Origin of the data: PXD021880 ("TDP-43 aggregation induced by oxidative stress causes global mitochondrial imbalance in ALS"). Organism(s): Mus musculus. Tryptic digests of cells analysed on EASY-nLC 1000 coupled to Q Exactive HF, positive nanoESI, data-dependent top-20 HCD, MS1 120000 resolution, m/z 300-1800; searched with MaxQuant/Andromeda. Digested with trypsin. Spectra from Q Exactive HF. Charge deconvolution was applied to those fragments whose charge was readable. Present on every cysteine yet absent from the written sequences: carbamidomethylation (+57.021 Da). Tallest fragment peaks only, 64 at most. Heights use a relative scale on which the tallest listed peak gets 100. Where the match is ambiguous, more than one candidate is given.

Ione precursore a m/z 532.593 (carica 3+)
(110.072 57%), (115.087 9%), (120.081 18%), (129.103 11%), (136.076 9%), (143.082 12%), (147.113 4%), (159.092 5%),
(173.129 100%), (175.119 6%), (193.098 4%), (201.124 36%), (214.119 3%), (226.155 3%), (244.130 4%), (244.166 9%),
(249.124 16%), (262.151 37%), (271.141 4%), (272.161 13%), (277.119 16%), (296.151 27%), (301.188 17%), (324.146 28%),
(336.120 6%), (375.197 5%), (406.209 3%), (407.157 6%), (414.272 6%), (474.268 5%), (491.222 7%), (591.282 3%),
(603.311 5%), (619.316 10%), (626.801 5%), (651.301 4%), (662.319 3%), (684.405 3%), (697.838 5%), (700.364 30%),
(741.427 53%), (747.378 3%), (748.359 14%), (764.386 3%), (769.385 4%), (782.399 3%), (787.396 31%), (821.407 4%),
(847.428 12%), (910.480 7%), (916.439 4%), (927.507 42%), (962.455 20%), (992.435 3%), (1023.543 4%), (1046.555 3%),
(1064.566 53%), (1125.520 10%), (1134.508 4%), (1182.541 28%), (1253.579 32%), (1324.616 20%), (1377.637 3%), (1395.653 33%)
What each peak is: y1 (175.12), y2 (262.15), y4 (491.22), y5 (619.32), y6 (748.36), y7 (847.43), y8 (962.46), y9 (1125.52), y10 (1182.54), y11 (1253.58), y12 (1324.62), y13 (1395.65), b2 (201.12), b3 (272.16), y13-H2O (1377.64), a2 (173.13), a3 (244.17), int AA-CO (115.09), int AA (143.08), int AAA (214.12), int AAAG (271.14), int GYD (336.12), int AGYD (407.16), imm. Y (136.08)
Sequence: SLAAAGYDVEKNN(+0.98)SR (90%); SLAAAGYDVEKN(+0.98)NSR (5%)
Too few site-determining ions to place the modification firmly.
Modifications: deamidation on N13; Molecular formula: C66H106N20O26; Calculated mass: 1594.7587 Da; Backbone bonds with an ion: 12 of 14; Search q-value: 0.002; Protein: Histone H1.1 (H1-1, P43275); Taxon: Mus musculus; Order not fixed by the main ion series: S1-L2, N12-N13